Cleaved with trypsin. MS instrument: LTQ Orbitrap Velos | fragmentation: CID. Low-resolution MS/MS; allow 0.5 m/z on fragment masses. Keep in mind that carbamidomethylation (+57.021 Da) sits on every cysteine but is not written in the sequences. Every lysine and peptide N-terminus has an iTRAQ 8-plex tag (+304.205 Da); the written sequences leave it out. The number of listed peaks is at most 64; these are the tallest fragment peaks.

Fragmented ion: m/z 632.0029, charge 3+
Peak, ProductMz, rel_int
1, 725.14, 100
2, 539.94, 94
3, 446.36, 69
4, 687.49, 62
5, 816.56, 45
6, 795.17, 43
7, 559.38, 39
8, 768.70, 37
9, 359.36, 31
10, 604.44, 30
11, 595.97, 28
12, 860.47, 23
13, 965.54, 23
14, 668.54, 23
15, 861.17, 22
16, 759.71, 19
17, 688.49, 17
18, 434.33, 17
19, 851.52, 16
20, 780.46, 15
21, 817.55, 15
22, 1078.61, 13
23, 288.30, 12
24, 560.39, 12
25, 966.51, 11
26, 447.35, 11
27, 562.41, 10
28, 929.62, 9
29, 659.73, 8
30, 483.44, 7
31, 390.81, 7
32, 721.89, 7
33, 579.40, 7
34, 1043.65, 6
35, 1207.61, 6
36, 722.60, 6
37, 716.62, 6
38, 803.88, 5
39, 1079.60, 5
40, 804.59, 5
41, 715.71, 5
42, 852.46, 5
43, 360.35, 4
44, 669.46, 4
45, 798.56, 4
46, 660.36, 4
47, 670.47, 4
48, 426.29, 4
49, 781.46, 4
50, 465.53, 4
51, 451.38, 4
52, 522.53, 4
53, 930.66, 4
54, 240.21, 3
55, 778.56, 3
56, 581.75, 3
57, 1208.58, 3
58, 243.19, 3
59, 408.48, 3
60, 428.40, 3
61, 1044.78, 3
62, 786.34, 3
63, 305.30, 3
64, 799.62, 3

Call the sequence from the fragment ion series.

Given a precursor m/z of 632.0029 and a charge of 3+, the neutral mass equals 1892.987 Da.

Beginning at water plus a proton (19.018), read the y ions from the C-terminus:
y2 288.30: +269.28 = a gap that fits L/I + R (order open)
y3 359.36: +71.06 = A
y4 446.36: +87.00 = S
y5 559.38: +113.02 = L/I
y6 687.49: +128.11 = Q
y7 816.56: +129.07 = E
y8 929.62: +113.06 = L/I
y9 1043.65: +114.03 = N
From the final y ion to the whole peptide (MH+): 850.34 = a gap that fits K(+304.21) + N, after taking off the terminal +304.21 (order open)

We read the b series from the N-terminus, starting from a proton (1.007):
b1 434.33: +433.32 = E with the terminal +304.21
b2 562.41: +128.08 = Q
b 780.46: +218.05 = a gap that fits A + F, or A + M(+15.99), or M + S (order open)
b 851.52: +71.06 = A
b 965.54: +114.02 = N
b 1078.61: +113.07 = L/I
b 1207.61: +129.00 = E

The steps fix EQ[gap 218.05]ANLEQLSA[gap 269.28], where a mass stands for residues that they leave open. Each L may be isoleucine.

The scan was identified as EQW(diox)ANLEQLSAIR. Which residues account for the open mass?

218.05 Da is W(diox), whose residues add up to 218.069.
269.28 Da is IR, whose residues add up to 269.185.
The whole peptide comes to 1892.990 Da, against 1892.987 measured.

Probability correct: 90%
Assignments:
y2 288.30
y3 359.36
y3+i 360.35
y4-H2O 428.40
b1 434.33
y4 446.36
y4+i 447.35
y8^2 465.53
y9^2 522.53
b6^2 539.94
y5 559.38
y5+i 560.39
b2 562.41
b7^2 604.44
b8^2 668.54
y6 687.49
y6+i 688.49
b9^2 725.14
b10-H2O^2 759.71
b10^2 768.70
b3 780.46
b3+i 781.46
b11-H2O^2 795.17
y7-H2O 798.56
y7-H2O+i 799.62
b11^2 803.88
y7 816.56
y7+i 817.55
b4 851.52
b4+i 852.46
b12^2 860.47
y8 929.62
y8+i 930.66
b5 965.54
b5+i 966.51
y9 1043.65
y9+i 1044.78
b6 1078.61
b6+i 1079.60
b7 1207.61
b7+i 1208.58